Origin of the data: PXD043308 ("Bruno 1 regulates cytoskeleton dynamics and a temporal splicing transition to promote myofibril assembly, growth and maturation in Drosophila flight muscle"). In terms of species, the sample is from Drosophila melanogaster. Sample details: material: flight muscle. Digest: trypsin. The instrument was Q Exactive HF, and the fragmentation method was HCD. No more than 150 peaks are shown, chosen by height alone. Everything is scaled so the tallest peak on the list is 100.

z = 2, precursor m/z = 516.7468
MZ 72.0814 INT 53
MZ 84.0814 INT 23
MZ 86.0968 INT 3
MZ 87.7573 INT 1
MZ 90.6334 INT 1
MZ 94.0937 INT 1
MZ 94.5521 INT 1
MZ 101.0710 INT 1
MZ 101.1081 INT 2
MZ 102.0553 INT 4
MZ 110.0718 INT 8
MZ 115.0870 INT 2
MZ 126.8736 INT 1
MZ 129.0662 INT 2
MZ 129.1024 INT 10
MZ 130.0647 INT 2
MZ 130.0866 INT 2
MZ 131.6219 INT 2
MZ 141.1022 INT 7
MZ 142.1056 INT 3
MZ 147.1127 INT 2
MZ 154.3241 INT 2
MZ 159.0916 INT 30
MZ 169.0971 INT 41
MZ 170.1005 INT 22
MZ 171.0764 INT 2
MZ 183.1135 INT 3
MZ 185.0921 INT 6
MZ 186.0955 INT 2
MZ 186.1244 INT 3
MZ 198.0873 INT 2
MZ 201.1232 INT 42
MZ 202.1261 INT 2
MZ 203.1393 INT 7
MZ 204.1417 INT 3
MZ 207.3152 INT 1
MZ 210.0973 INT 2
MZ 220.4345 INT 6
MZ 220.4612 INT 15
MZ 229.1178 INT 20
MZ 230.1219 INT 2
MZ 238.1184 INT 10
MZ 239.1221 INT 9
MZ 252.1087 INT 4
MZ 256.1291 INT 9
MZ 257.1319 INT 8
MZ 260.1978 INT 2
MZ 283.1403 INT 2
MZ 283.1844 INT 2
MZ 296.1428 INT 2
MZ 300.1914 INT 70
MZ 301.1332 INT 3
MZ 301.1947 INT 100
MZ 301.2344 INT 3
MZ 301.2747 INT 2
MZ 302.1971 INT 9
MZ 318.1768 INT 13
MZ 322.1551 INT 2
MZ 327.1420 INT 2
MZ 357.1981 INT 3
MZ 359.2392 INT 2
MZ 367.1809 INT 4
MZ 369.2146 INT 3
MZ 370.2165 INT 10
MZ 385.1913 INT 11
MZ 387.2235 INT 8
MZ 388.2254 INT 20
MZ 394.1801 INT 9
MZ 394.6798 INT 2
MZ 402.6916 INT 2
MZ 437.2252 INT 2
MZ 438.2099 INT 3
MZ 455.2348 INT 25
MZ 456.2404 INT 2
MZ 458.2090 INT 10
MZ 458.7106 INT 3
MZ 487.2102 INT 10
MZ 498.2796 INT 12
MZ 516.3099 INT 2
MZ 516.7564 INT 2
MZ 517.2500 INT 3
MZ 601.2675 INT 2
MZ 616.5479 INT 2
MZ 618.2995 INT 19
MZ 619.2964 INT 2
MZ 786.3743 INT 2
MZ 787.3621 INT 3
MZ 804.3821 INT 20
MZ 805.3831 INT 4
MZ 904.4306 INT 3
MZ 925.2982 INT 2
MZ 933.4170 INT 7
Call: VEWYHNGK (very strong)
Formula: C48H65N13O13; Calculated mass: 1031.4825 Da; Precursor error: -3.3 ppm; Cleavages seen: 6 of 7; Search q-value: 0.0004; Protein: Titin (sls, Q9I7U4); Residues: 3164-3171; Species: Drosophila melanogaster; Stretches of unproven order: N6-G7
Peak annotations:
  72.0814 imm. V
  84.0814 imm. K-NH3
  101.1081 imm. K
  102.0553 imm. E
  110.0718 imm. H
  129.1024 y1-H2O
  130.0866 y1-NH3
  147.1127 y1
  159.0916 imm. W
  186.1244 y2-H2O
  201.1232 a2
  202.1261 a2 M+1
  229.1178 b2
  230.1219 b2 M+1
  318.1768 y3
  394.1801 y6-NH3++
  394.6798 y6-NH3++ M+1
  402.6916 y6++
  437.2252 y4-H2O
  438.2099 y4-NH3
  455.2348 y4
  456.2404 y4 M+1
  458.2090 y7-H2O++
  458.7106 y7-H2O++ M+1
  487.2102 internal-WYH
  601.2675 y5-NH3
  618.2995 y5
  804.3821 y6
  805.3831 y6 M+1
  933.4170 y7